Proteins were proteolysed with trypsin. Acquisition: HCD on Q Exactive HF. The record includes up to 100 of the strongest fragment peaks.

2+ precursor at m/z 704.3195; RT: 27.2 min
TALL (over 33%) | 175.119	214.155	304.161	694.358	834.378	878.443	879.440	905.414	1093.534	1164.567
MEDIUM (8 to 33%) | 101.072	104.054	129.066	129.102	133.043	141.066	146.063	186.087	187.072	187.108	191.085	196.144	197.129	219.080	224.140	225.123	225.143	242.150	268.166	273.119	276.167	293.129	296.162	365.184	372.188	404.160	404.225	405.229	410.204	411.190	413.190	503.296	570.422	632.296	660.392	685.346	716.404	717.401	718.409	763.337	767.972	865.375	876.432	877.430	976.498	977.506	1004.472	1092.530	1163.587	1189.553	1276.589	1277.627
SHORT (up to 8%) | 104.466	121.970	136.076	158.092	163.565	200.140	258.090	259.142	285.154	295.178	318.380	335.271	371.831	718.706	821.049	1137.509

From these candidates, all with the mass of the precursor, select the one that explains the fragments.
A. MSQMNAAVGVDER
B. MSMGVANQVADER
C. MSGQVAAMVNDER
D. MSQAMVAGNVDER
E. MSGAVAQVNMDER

C

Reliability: 0.99
Peak assignments:
| m/z | ion |
|---|---|
| 101.072 | Imm-Q |
| 104.054 | Imm-M |
| 158.092 | y1-NH3 |
| 175.119 | y1 |
| 191.085 | a2 |
| 219.080 | b2 |
| 242.150 | internal VAA |
| 258.090 | b3-H2O |
| 273.119 | internal SGQ |
| 285.154 | internal GQV |
| 304.161 | y2 |
| 372.188 | internal SGQV |
| 404.160 | b4 |
| 632.296 | y5 |
| 763.337 | y6 |
| 834.378 | y7 |
| 905.414 | y8 |
| 1004.472 | y9 |
| 1189.553 | y11 |
| 1276.589 | y12 |